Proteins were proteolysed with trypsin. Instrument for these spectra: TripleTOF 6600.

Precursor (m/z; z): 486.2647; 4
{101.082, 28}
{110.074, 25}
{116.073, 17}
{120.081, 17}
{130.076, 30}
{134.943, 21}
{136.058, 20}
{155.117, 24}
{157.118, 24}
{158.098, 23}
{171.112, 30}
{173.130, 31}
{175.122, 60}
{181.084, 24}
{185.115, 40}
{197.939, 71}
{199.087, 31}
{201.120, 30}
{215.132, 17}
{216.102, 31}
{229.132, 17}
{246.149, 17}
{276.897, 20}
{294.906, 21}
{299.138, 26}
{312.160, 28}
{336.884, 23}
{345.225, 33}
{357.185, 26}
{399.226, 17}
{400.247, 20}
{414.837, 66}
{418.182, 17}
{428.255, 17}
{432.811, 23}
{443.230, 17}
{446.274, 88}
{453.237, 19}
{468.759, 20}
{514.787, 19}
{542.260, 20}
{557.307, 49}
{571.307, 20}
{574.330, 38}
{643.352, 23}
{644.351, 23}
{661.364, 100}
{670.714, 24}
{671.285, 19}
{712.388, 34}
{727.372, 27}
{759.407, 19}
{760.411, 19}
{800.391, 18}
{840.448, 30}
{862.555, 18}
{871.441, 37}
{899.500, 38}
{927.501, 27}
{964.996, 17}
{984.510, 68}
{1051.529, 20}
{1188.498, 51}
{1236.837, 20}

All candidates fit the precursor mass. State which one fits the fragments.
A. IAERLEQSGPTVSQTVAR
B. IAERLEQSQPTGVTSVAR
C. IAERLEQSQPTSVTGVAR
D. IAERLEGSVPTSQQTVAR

A - IAERLEQSGPTVSQTVAR.

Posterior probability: 0.99
Explained peaks:
175.12	y1
229.13	y2-NH3
345.23	y3
357.19	internal AER
428.26	y4-H2O
446.27	y4
453.24	b4-NH3
557.31	y5-NH3
574.33	y5
643.35	y6-H2O
661.36	y6
712.39	b6
840.45	b7
899.50	a8
927.50	b8
984.51	b9